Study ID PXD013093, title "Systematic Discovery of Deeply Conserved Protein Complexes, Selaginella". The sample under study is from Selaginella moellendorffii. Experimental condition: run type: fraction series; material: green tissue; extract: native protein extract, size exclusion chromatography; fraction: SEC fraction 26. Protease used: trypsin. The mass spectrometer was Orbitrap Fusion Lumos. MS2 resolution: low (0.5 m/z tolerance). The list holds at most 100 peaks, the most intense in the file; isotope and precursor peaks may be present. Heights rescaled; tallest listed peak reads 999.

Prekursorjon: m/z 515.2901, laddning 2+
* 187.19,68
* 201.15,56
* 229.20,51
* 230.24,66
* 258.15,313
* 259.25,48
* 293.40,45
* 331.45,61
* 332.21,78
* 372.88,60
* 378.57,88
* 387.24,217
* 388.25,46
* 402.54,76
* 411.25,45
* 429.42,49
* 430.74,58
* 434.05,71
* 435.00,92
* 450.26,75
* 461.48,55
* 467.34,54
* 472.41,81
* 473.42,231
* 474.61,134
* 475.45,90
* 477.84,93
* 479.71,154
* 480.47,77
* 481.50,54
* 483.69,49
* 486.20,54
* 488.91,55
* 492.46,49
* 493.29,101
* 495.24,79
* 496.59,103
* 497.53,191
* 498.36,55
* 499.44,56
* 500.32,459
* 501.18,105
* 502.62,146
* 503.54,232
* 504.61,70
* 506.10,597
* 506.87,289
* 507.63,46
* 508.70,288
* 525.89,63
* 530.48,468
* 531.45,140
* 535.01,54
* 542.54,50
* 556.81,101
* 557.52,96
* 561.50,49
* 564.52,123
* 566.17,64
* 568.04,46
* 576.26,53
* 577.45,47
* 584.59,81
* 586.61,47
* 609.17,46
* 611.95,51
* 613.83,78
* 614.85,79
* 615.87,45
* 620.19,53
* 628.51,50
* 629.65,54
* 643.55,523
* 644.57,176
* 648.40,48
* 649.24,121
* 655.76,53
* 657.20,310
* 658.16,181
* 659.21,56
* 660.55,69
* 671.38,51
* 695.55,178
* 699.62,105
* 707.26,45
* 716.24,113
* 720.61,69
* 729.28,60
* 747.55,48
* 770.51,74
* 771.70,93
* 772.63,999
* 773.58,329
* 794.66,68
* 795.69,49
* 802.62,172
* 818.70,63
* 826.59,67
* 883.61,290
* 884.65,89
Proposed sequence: AWELGAAAIK (prob. 99%)
Modified residues: none | Elemental formula: C48H76N12O13 | Explained intensity: 45% | Bond coverage: 8 of 9 | Stretches of unproven order: A1-W2
Peak identities: y(3) +AIK = 331.45 | y(5) +AA = 473.42 | y(6) +G = 530.48 | y(7) +L = 643.55 | y(8) +E = 772.63 | b(2) +AW = 258.15 | b(3) +E = 387.24 | b(4) +L = 500.32 | b(5) +G = 557.52 | b(6) +A = 628.51 | b(8) +AA = 770.51 | b(9) +I = 883.61 | a(2) = 230.24 | a(4) = 472.41 | precursor-H2O++ = 506.10 | b(3) isotope = 388.25 | b(4) isotope = 501.18 | y(6) isotope = 531.45 | y(7) isotope = 644.57 | y(8) isotope = 773.58 | b(9) isotope = 884.65